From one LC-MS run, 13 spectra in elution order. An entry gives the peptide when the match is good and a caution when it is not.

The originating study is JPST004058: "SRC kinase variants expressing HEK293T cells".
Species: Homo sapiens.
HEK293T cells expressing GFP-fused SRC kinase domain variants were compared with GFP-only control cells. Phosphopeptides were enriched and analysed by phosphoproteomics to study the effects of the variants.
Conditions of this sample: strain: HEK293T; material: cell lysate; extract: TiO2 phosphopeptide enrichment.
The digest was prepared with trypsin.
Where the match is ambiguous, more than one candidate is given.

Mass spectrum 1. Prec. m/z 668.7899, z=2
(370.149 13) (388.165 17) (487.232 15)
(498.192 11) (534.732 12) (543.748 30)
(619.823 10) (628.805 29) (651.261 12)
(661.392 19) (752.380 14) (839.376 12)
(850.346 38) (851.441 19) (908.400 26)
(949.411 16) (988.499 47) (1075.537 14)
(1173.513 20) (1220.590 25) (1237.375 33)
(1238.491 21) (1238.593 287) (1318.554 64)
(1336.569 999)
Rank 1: YSHVSQHS[Phospho]PSK
Match probability: 0.80
Other possibilities: YSHVSQHSPS[Phospho]K, 0.15
Protein: Protein RRP5 homolog (PDCD11, Q14690)
What each peak is, assuming the first: b3-H2O+ at 370.149 | b3+ at 388.165 | b4+ at 487.232 | y4+ at 498.192 | y9-H2O++ at 534.732 | y9++ at 543.748 | y7-H3PO4+ at 752.380 | b7+ at 839.376 | y7+ at 850.346 | y8-H3PO4+ at 851.441 | b8-H3PO4+ at 908.400 | y8+ at 949.411 | y9-H3PO4+ at 988.499 | y10-H3PO4+ at 1075.537 | y10+ at 1173.513 | p+ at 1336.569

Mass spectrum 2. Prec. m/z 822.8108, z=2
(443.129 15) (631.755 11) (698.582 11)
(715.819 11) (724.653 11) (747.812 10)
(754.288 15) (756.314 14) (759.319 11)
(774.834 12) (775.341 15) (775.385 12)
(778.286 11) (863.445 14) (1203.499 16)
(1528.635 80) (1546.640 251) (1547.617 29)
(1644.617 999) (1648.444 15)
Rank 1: HHS[Phospho]SSSQSGSS[Phospho]IQR
Match probability: 0.15
Other possibilities: HHS[Phospho]SSSQSGS[Phospho]SIQR, 0.10; HHS[Phospho]SSSQS[Phospho]GSSIQR, 0.10; HHS[Phospho]SSS[Phospho]QSGSSIQR, 0.05; another sequence or form, 0.60
What each peak is, assuming the first: y13++ at 754.288 | y11+ at 1203.499 | p+ at 1644.617

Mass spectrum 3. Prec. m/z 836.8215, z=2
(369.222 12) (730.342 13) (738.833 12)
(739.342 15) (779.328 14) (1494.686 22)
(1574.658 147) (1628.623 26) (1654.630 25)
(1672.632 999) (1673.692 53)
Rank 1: T[Phospho]PSRHSC[Carbamidomethyl]SGSS[Phospho]PPR
Match probability: 0.15
Other possibilities: TPS[Phospho]RHSC[Carbamidomethyl]SGSS[Phospho]PPR, 0.05; TPSRHS[Phospho]C[Carbamidomethyl]SGSS[Phospho]PPR, 0.05; TPSRHSC[Carbamidomethyl]S[Phospho]GSS[Phospho]PPR, 0.05; another sequence or form, 0.70
What each peak is, assuming the first: y3+ at 369.222 | p+ at 1672.632

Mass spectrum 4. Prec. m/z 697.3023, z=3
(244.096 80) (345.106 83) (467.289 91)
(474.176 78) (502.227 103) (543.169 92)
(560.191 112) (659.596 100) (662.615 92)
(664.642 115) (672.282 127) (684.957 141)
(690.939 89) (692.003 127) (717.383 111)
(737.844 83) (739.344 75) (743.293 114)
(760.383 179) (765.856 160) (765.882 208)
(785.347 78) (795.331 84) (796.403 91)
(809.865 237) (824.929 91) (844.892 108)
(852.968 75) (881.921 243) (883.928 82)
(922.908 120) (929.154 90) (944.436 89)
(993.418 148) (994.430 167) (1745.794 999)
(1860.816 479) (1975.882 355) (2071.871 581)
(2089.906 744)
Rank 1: GDDGGASFVKS[Phospho]C[Carbamidomethyl]TVHM[Oxidation]LGR
Match probability: 0.45
Other possibilities: GDDGGASFVKSC[Carbamidomethyl]T[Phospho]VHM[Oxidation]LGR, 0.40
Protein: Zinc finger protein 304 (ZNF304, Q9HCX3)
What each peak is, assuming the first: b4+ at 345.106 | b11-H3PO4++ at 502.227 | p-H3PO4+++ at 664.642 | y13-H3PO4++ at 760.383 | y12++ at 765.856 | y14++ at 844.892 | y15+ at 1745.794 | p+ at 2089.906

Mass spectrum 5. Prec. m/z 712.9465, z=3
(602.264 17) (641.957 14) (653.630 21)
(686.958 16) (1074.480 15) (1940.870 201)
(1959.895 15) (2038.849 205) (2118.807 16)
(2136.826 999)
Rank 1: AS[Phospho]VRGS[Phospho]SEEDEDARTPDR
Match probability: 0.20
Other possibilities: AS[Phospho]VRGSS[Phospho]EEDEDARTPDR, 0.20; ASVRGS[Phospho]S[Phospho]EEDEDARTPDR, 0.15; another sequence or form, 0.45
What each peak is, assuming the first: y10++ at 602.264 | y9+ at 1074.480 | p+ at 2136.826

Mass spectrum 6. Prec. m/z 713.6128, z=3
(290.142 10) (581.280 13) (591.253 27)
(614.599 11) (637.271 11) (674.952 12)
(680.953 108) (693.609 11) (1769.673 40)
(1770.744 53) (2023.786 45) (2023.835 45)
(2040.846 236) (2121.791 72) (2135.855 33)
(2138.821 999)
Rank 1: NSS[Phospho]PEDRYEEQERS[Phospho]PR
Match probability: 0.25
Other possibilities: NSS[Phospho]PEDRY[Phospho]EEQERSPR, 0.20; NS[Phospho]SPEDRYEEQERS[Phospho]PR, 0.05; NS[Phospho]SPEDRY[Phospho]EEQERSPR, 0.05; another sequence or form, 0.45
What each peak is, assuming the first: y9++ at 637.271 | p-H3PO4+++ at 680.953 | b14-H3PO4+ at 1769.673 | y13+ at 1770.744 | p+ at 2138.821

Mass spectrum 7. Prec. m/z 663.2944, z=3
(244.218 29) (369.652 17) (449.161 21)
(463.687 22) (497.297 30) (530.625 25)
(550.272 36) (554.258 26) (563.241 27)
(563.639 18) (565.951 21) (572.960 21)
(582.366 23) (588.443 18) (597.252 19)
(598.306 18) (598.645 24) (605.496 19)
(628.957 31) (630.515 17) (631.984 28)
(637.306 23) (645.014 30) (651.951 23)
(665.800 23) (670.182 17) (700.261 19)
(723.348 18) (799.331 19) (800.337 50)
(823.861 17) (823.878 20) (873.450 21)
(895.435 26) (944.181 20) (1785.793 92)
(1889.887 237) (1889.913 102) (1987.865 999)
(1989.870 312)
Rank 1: SDQRENS[Phospho]PVQSIRS[Phospho]PK
Match probability: 0.55
Other possibilities: S[Phospho]DQRENSPVQSIRS[Phospho]PK, 0.30; another sequence or form, 0.15
Protein: Treslin (TICRR, Q7Z2Z1)
What each peak is, assuming the first: b7++ at 449.161 | y9-H3PO4++ at 497.297 | y5-H3PO4+ at 582.366 | b7-H3PO4+ at 799.331 | b14-H3PO4++ at 823.861 | y7+ at 895.435 | y14+ at 1785.793 | p+ at 1987.865

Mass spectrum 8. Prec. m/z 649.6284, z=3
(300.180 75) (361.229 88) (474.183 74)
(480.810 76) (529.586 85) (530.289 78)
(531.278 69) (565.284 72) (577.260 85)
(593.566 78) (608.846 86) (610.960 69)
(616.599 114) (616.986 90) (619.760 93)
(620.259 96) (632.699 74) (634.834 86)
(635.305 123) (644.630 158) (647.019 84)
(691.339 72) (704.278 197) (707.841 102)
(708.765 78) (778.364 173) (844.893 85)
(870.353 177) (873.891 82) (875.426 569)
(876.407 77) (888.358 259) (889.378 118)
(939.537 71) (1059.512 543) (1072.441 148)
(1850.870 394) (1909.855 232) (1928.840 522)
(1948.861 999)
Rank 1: RAS[Phospho]PPDPSPSPSAASASER
Match probability: 0.90
Theoretical neutral mass: 1945.8531 Da
Explained intensity: 36%
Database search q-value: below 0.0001
Protein: Little elongation complex subunit 1 (ICE1, Q9Y2F5)
What each peak is: b4-H2O+ at 474.183 | b12-H2O++ at 619.760 | b12-NH3++ at 620.259 | y7+ at 691.339 | b6+ at 704.278 | y8+ at 778.364 | b8-H2O+ at 870.353 | y9+ at 875.426 | b8+ at 888.358 | y11+ at 1059.512 | b10+ at 1072.441

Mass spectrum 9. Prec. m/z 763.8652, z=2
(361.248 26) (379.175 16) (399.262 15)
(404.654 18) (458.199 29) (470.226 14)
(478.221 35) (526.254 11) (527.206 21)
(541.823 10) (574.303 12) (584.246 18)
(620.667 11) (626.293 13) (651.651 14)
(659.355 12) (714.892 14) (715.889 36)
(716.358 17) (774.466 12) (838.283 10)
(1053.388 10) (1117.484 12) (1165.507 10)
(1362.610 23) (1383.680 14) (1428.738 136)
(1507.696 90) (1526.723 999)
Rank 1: GERDS[Phospho]QTQAILTK
Match probability: 0.85
Other possibilities: GERDSQT[Phospho]QAILTK, 0.05
Theoretical neutral mass: 1525.7138 Da
Explained intensity: 70%
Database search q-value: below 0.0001
Protein: COP9 signalosome complex subunit 1 (GPS1, Q13098)
What each peak is, assuming the first: y3+ at 361.248 | b4+ at 458.199 | b9-H3PO4++ at 478.221 | y9-H2O++ at 526.254 | b9++ at 527.206 | y7+ at 774.466 | b9+ at 1053.388 | b12-H2O+ at 1362.610 | p+ at 1526.723

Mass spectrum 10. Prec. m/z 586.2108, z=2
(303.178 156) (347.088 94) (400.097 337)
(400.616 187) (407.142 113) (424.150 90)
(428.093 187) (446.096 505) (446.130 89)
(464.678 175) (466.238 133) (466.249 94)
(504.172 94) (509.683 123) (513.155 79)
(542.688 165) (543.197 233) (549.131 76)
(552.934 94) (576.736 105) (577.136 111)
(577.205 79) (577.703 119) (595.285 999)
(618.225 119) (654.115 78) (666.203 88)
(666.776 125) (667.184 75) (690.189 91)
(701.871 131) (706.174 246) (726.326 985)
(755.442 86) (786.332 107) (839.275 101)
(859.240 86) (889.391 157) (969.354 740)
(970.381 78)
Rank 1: SDY[Phospho]MEYAGR
Match probability: 0.99
Theoretical neutral mass: 1170.4053 Da
Explained intensity: 58%
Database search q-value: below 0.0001
Protein: UDP-N-acetylglucosamine transferase subunit ALG13 (ALG13, Q9NP73)
What each peak is: y3+ at 303.178 | b3-H2O+ at 428.093 | b3+ at 446.096 | y4+ at 466.238 | y8++ at 542.688 | b4+ at 577.136 | p-H2O++ at 577.205 | p-NH3++ at 577.703 | y5+ at 595.285 | Y[Phospho]MEY internal at 667.184 | b5+ at 706.174 | y6+ at 726.326 | y7+ at 969.354

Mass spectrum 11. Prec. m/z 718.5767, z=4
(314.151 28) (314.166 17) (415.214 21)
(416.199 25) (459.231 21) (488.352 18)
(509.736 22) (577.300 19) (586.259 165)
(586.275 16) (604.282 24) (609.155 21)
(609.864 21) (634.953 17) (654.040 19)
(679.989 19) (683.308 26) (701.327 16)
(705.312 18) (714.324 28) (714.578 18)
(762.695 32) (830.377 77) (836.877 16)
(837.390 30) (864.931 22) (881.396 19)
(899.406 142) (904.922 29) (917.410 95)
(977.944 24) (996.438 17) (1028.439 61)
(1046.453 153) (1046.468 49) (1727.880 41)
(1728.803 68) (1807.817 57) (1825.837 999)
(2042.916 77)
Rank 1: RGEGDAPFSEPGTTSTQRPSS[Phospho]PETATK
Match probability: 0.20
Other possibilities: RGEGDAPFSEPGTTS[Phospho]TQRPSSPETATK, 0.10; RGEGDAPFSEPGT[Phospho]TSTQRPSSPETATK, 0.05; RGEGDAPFSEPGTT[Phospho]STQRPSSPETATK, 0.05; another sequence or form, 0.60
What each peak is, assuming the first: b6+ at 586.259 | b7+ at 683.308 | p-NH3++++ at 714.324 | p-NH3++++ 13C at 714.578 | b8+ at 830.377 | b9-H2O+ at 899.406 | b9+ at 917.410 | y18++ at 977.944 | b10-H2O+ at 1028.439 | b10+ at 1046.453 | y17-H3PO4+ at 1727.880 | y16+ at 1728.803 | y17-H2O+ at 1807.817 | y17+ at 1825.837

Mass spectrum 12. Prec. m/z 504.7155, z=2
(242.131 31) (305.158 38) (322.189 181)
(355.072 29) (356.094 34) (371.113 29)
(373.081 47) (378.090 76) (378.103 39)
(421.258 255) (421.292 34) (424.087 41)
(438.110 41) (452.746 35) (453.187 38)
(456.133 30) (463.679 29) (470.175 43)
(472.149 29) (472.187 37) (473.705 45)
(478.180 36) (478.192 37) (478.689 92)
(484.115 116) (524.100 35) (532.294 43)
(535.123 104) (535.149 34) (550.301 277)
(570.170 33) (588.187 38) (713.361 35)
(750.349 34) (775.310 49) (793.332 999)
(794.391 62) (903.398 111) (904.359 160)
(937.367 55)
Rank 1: SQY[Phospho]EVFR
Match probability: 0.99
Theoretical neutral mass: 1007.4114 Da
Explained intensity: 61%
Protein: AP-1 complex-associated regulatory protein (AP1AR, Q63HQ0)
What each peak is: y2-NH3+ at 305.158 | y2+ at 322.189 | Y[Phospho]E-H2O internal at 355.072 | Y[Phospho]E internal at 373.081 | y3+ at 421.258 | Y[Phospho]EV internal at 472.149 | y4-H2O+ at 532.294 | y4+ at 550.301 | b4-H2O+ at 570.170 | y5-H2O+ at 775.310 | y5+ at 793.332 | y6-NH3+ at 904.359

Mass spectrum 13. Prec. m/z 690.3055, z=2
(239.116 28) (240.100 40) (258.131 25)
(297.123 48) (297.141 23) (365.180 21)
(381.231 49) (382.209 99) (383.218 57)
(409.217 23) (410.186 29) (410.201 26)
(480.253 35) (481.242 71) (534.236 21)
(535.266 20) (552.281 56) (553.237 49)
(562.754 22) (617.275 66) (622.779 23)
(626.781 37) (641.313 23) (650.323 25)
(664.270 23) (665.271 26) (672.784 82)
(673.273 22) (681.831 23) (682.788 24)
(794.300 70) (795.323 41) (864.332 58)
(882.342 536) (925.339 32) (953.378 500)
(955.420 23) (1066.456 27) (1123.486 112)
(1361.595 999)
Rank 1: QQGLASY[Phospho]DYVR
Match probability: 0.98
Theoretical neutral mass: 1378.5918 Da
Explained intensity: 49%
Protein: Plectin (PLEC, Q15149)
What each peak is: b2-H2O+ at 239.116 | b2-NH3+ at 240.100 | b3-NH3+ at 297.123 | b4-H2O+ at 409.217 | b4-NH3+ at 410.201 | b5-H2O+ at 480.253 | b5-NH3+ at 481.242 | y4+ at 552.281 | y9-H2O++ at 553.237 | y10-H2O++ at 617.275 | p-H3PO4++ at 641.313 | y6-H2O+ at 864.332 | y6+ at 882.342 | b8-H2O+ at 925.339 | y7+ at 953.378 | y8+ at 1066.456 | y9+ at 1123.486